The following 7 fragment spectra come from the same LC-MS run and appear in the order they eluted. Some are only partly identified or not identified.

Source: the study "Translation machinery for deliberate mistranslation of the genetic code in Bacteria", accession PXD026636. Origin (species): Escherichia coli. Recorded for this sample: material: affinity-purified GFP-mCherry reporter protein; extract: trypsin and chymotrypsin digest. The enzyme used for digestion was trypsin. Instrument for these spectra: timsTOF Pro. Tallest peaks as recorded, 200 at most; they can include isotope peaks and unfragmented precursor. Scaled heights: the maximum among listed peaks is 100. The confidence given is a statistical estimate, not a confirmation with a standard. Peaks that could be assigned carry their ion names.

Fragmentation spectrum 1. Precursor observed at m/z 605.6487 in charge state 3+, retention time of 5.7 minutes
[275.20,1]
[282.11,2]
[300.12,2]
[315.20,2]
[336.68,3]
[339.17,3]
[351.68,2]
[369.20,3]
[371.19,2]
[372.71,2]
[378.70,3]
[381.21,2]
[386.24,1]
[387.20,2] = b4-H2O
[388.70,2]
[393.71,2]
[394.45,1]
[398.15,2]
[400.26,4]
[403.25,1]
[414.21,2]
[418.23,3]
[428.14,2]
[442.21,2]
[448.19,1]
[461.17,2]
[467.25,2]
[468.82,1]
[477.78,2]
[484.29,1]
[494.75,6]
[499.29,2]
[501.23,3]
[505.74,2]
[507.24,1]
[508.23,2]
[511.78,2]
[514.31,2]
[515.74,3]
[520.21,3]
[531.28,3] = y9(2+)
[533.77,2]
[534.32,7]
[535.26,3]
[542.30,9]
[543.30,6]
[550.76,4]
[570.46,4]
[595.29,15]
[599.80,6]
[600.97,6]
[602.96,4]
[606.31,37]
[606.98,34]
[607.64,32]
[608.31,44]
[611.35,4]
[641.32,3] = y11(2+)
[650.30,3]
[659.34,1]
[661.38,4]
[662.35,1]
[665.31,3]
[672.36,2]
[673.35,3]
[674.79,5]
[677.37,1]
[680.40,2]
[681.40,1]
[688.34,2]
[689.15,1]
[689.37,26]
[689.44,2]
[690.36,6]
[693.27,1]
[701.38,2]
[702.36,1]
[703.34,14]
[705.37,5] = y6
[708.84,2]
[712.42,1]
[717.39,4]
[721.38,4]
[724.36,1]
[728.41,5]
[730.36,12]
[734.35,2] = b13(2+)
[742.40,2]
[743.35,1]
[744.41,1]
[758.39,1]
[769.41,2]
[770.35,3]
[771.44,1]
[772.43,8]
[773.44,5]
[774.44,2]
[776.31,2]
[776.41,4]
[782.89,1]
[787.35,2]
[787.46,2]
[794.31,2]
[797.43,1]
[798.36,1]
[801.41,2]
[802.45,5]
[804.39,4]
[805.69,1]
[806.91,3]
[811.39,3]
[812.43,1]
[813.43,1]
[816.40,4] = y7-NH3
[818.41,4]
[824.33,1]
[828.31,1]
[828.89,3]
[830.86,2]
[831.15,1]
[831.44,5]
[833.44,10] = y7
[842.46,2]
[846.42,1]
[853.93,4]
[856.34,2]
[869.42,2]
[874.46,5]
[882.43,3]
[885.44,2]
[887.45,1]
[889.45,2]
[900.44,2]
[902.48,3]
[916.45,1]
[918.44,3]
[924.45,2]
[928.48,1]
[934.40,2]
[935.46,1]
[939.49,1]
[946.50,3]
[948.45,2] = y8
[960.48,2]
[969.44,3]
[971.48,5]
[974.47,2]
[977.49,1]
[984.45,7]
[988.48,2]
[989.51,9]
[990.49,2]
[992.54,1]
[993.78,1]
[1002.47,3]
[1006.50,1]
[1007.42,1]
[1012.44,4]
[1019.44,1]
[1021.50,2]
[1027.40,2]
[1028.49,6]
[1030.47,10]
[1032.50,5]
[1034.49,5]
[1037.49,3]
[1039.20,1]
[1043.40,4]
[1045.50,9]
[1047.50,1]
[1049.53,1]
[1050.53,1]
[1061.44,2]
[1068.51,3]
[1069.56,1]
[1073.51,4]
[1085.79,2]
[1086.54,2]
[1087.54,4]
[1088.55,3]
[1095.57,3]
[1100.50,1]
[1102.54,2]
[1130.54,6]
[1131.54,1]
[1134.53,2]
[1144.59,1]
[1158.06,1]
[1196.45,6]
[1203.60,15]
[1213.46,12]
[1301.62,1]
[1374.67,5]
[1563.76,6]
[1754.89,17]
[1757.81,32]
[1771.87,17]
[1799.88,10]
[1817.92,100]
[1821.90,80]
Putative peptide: GSFIKYGIDQQETSLK isolated at M+1 (prob. 0.35)
Measured neutral mass: 1813.924 Da (M+1 peak)

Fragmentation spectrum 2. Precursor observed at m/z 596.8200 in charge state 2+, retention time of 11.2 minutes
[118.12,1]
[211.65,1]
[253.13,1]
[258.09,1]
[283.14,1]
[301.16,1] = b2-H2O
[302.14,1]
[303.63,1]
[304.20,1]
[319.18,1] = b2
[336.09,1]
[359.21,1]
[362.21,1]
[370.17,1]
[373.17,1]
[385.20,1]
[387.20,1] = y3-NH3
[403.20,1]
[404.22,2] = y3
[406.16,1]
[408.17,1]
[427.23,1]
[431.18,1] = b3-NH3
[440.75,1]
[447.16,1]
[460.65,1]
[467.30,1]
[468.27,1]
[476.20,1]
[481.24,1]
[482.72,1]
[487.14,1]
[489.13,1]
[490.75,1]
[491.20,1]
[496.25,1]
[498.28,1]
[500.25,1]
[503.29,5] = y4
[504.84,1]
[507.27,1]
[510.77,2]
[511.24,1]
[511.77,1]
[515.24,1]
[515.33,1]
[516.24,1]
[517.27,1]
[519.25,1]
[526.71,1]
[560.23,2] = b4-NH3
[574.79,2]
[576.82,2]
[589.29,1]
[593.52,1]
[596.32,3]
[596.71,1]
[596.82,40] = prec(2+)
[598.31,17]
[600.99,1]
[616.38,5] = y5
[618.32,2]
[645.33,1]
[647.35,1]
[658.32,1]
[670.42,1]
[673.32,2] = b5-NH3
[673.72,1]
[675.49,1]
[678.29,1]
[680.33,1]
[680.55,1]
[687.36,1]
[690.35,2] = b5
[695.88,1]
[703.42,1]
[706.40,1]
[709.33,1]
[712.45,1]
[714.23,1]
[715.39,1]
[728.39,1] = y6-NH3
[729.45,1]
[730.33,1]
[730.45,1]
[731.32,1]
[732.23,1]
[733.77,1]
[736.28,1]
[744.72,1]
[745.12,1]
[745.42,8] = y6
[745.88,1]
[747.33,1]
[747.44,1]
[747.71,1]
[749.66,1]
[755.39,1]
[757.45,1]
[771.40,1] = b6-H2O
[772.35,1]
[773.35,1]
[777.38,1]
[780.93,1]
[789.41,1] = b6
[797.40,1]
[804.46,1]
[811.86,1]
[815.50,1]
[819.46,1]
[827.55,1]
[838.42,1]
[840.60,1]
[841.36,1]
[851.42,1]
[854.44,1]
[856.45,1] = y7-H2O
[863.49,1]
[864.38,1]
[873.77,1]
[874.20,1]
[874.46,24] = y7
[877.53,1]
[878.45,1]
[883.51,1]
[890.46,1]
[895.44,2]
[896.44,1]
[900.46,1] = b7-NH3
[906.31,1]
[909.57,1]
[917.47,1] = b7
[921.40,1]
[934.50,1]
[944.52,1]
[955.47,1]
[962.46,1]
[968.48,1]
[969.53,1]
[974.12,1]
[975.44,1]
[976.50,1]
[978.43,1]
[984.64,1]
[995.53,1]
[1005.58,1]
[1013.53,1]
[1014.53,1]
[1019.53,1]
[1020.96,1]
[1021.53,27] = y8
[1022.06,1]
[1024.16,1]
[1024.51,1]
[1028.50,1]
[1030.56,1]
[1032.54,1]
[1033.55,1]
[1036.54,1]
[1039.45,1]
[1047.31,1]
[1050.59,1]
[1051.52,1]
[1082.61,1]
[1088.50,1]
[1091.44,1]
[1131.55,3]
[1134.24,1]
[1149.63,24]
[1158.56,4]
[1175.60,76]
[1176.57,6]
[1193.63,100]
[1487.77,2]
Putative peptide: [+43.0058]-KFEELVQTR (prob. 0.60) / K[+43.0058]FEELVQTR (prob. 0.30)
Measured neutral mass: 1191.625 Da

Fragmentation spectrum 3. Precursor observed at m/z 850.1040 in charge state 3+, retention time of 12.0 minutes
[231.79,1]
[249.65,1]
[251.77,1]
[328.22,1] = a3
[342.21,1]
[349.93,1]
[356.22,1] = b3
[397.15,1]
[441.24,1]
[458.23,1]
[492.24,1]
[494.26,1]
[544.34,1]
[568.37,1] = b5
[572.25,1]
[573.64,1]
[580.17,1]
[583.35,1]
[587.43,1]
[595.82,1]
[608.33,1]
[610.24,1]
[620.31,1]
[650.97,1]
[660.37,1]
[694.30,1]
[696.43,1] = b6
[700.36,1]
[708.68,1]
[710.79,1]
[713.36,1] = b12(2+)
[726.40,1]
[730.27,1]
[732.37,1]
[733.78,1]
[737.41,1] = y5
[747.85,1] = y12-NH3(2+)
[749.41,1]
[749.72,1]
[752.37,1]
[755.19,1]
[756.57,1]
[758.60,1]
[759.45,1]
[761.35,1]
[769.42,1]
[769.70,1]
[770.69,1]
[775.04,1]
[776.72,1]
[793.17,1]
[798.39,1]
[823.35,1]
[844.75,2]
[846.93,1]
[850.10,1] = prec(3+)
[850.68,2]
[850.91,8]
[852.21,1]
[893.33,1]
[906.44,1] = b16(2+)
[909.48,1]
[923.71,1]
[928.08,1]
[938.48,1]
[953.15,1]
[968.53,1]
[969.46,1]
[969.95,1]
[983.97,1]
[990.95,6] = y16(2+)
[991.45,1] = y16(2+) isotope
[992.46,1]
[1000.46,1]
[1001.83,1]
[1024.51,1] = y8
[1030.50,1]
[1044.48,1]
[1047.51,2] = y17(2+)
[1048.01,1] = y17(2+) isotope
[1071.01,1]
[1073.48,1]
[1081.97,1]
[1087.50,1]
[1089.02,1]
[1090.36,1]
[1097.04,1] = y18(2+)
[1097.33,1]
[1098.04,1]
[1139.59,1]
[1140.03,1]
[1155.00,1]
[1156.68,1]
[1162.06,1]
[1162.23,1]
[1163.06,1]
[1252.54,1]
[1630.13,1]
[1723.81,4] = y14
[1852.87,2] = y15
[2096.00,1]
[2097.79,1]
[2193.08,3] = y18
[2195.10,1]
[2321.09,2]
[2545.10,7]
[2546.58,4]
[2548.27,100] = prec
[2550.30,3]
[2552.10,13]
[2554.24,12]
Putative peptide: ILEVLQEPDNHHVSAEDLYK[+43.0058]R (prob. 0.25)
Measured neutral mass: 2547.290 Da

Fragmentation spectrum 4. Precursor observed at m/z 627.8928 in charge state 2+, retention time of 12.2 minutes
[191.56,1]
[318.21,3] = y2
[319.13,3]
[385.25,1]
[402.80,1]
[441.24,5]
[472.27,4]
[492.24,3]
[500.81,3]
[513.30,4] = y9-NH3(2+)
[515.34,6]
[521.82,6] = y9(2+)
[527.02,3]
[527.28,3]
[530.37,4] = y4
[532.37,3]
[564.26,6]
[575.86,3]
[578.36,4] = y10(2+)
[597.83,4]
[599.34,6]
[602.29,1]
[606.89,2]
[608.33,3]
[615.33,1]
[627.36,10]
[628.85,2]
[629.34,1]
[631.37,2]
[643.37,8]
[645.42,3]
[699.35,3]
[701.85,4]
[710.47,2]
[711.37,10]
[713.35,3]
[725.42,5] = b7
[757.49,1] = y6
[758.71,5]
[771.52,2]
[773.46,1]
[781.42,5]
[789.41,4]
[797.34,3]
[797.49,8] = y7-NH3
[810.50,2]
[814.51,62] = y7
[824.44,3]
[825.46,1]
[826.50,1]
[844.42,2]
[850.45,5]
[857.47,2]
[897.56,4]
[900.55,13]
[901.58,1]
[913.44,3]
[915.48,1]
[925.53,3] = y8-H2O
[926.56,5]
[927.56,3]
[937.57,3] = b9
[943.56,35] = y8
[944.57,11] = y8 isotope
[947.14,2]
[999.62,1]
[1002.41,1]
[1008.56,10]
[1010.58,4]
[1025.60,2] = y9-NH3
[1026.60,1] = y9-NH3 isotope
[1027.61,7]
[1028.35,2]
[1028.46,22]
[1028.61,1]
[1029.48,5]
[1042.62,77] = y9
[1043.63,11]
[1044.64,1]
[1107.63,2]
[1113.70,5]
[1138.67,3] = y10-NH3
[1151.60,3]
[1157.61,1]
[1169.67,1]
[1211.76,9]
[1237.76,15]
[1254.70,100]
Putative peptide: VIVEGINLVKK[+43.0058] (prob. 0.45) / VIVEGINLVK[+43.0058]K (prob. 0.45)
Measured neutral mass: 1253.771 Da

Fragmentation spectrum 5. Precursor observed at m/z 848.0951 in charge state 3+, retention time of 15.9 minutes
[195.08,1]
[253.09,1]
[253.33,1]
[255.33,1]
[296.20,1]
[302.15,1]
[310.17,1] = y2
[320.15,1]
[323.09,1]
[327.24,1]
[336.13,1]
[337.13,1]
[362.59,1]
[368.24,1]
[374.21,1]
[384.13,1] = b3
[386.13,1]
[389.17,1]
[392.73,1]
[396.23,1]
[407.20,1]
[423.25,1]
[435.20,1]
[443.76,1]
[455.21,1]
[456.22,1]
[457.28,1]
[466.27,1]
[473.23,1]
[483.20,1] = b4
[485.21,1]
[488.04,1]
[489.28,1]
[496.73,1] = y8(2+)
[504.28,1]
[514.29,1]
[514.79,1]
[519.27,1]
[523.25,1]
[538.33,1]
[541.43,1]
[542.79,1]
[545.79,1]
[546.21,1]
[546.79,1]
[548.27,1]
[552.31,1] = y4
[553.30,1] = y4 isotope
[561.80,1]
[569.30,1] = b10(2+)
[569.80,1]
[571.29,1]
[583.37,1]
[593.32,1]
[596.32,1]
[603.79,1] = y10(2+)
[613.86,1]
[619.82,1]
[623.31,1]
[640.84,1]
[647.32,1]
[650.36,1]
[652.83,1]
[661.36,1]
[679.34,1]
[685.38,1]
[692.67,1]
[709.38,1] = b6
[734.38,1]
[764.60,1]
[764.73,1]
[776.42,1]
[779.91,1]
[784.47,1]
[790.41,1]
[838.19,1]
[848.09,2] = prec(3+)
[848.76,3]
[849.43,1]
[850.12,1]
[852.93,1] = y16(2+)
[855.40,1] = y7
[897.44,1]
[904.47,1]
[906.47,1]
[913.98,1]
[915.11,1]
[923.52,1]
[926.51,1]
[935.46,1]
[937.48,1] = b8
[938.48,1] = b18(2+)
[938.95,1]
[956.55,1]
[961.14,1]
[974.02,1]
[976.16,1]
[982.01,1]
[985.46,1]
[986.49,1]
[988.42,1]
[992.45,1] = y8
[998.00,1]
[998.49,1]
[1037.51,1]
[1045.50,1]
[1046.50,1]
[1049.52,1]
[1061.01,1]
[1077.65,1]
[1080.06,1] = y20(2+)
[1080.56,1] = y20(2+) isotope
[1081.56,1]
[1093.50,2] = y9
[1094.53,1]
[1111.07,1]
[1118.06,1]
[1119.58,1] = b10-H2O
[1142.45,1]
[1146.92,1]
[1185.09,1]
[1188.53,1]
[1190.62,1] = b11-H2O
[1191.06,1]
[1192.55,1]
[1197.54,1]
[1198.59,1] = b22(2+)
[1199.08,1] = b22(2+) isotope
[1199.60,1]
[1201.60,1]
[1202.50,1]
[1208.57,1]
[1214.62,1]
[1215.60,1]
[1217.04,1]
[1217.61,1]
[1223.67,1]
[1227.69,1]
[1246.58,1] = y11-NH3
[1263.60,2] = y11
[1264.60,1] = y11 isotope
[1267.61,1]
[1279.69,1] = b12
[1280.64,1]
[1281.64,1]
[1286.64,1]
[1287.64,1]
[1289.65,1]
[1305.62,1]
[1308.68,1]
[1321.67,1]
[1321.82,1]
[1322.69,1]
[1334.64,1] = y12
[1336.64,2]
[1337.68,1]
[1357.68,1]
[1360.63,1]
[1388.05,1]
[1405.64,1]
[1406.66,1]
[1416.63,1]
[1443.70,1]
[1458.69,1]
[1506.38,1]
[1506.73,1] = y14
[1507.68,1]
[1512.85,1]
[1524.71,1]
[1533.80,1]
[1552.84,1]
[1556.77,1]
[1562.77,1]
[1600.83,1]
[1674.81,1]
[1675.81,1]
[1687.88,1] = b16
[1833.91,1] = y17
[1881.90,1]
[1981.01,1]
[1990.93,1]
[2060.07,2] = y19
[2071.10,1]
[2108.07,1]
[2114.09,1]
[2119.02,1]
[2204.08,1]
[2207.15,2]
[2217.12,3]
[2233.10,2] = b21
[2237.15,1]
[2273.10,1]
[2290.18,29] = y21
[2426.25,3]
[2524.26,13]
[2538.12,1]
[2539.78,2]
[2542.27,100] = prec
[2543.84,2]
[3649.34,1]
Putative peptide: DHMVLLEVVTAAGITHGMDELYK (prob. 0.40)
Measured neutral mass: 2541.263 Da

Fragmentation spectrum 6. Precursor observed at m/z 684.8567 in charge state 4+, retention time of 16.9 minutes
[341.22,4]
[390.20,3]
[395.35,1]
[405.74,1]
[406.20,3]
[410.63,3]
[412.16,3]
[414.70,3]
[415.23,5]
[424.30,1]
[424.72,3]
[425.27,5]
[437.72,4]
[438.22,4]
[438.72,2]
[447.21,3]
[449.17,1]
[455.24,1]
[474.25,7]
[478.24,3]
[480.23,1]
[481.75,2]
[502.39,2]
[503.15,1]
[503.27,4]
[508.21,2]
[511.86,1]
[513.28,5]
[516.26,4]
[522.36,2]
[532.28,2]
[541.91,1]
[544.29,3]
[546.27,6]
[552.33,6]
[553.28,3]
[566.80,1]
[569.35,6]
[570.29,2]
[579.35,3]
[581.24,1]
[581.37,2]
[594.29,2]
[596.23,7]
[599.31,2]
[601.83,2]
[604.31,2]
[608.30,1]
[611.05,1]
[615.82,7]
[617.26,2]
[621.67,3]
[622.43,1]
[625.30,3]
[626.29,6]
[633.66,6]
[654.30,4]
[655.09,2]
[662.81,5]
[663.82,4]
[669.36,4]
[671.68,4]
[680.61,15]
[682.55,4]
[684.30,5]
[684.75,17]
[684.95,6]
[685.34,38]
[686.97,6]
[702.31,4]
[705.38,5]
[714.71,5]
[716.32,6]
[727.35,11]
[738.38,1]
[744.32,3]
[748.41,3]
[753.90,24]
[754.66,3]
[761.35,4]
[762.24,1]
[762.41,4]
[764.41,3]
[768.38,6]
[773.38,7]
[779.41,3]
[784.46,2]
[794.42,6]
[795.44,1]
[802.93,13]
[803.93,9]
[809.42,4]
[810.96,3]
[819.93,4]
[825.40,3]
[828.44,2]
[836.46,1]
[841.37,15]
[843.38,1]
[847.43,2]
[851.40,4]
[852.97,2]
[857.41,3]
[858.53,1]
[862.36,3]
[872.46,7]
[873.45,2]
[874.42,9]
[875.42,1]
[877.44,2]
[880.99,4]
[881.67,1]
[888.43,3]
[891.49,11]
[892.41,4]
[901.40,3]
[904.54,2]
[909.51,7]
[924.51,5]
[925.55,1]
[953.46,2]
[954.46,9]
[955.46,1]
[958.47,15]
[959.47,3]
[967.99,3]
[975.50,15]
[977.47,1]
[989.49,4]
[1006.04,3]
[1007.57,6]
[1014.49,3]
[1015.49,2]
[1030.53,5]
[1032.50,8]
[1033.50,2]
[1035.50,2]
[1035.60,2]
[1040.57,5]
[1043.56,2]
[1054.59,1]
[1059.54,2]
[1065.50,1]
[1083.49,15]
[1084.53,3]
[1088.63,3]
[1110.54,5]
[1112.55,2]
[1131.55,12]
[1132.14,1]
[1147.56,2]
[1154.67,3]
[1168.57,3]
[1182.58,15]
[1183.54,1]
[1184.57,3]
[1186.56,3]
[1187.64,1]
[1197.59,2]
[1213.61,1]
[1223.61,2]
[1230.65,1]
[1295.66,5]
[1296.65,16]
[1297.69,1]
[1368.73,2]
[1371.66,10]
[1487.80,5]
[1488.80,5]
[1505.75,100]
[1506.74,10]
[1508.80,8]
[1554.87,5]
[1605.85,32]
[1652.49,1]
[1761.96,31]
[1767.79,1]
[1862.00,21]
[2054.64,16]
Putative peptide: not identified
Measured neutral mass: 2735.398 Da

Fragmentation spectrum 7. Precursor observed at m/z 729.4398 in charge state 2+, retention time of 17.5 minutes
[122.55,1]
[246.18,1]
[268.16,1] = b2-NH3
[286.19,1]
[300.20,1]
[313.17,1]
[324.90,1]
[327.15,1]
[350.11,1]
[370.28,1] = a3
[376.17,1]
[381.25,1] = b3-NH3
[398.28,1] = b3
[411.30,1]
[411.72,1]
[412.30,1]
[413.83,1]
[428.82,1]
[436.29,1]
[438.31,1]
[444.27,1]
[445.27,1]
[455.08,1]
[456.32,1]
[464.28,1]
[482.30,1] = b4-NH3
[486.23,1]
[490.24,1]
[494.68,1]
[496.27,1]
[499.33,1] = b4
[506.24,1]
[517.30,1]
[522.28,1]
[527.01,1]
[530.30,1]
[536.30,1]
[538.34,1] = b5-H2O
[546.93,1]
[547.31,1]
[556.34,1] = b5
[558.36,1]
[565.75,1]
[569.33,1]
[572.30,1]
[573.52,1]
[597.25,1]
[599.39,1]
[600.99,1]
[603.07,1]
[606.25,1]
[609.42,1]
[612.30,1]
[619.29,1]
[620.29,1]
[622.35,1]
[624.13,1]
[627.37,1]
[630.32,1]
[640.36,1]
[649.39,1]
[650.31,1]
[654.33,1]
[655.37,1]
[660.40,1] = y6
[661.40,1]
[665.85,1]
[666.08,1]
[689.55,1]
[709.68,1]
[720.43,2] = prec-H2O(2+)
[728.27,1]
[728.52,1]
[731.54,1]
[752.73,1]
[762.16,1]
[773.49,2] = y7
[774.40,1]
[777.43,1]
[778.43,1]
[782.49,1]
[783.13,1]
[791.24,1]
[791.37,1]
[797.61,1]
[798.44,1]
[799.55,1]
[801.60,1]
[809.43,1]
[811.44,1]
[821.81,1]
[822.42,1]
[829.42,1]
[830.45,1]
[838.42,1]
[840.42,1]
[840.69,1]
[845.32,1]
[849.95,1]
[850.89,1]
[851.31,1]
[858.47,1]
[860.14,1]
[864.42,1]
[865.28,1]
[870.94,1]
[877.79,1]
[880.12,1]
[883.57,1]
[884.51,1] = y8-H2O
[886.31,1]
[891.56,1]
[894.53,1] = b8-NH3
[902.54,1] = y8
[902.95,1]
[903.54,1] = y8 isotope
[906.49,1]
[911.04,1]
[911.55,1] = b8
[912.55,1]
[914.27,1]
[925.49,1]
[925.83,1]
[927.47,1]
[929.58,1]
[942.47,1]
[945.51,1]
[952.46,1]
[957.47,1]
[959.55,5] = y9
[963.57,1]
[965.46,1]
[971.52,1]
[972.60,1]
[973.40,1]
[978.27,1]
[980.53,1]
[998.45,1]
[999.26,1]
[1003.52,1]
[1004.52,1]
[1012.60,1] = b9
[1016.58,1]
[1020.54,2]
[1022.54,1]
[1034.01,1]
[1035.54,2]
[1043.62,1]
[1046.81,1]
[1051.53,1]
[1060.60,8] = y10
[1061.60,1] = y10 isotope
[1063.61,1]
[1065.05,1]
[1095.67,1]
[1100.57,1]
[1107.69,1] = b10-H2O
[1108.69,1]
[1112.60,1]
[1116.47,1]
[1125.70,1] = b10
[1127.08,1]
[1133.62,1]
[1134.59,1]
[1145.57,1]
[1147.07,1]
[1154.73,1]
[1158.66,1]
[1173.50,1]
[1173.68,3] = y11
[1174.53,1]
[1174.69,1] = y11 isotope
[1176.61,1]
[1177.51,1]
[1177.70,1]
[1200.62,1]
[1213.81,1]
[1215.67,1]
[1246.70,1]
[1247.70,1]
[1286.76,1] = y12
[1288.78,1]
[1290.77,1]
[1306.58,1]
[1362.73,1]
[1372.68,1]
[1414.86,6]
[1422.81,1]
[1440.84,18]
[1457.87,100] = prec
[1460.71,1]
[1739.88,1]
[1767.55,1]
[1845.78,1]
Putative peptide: K[+43.0058]LLTGELLTLASR (prob. 0.20) / [+43.0058]-KLLTGELLTLASR (prob. 0.15)
Measured neutral mass: 1456.865 Da